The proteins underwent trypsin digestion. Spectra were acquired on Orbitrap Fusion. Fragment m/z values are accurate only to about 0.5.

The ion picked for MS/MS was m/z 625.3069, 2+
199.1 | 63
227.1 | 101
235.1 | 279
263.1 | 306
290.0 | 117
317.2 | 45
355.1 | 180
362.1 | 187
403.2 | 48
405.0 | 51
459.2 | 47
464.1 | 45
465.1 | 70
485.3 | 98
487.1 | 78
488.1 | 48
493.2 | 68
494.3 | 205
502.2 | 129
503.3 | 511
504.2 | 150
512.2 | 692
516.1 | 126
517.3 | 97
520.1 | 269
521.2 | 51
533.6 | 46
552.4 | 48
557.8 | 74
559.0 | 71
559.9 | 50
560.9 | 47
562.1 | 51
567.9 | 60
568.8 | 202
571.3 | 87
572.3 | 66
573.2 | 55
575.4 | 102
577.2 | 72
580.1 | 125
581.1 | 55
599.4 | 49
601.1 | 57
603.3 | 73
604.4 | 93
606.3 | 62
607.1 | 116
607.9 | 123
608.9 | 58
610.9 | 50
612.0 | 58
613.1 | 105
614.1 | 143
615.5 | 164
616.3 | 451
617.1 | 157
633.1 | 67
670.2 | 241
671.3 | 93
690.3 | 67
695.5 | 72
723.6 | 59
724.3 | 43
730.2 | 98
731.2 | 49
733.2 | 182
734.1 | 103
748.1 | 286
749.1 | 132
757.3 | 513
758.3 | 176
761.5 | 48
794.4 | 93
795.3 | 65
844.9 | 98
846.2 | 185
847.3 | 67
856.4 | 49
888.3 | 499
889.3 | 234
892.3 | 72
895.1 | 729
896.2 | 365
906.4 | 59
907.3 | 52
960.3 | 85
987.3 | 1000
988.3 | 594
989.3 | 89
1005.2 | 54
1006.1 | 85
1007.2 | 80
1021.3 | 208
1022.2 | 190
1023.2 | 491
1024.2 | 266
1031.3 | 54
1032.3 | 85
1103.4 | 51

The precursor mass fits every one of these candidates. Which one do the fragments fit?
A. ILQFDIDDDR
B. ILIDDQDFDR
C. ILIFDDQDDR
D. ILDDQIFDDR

Answer: A
b and y ions matched in the spectrum: 16 for A, 8 for B, 9 for C and 8 for D.

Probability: 99%
Annotation: {"y2 +DR": 290.0, "y3 +D": 405.0, "y4 +D": 520.1, "y5 +I": 633.1, "y6 +D": 748.1, "y7 +F": 895.1, "y8 +Q": 1023.2, "y8^2": 512.2, "y9^2 +L": 568.8, "b2 +IL": 227.1, "b3 +Q": 355.1, "b4 +F": 502.2, "b8": 960.3, "y8-18": 1005.2, "a2": 199.1, "b6 or y6-18": 730.2, "parent-18^2": 616.3, "y4+i": 521.2, "y6+i": 749.1, "y7+i": 896.2, "y8+i": 1024.2}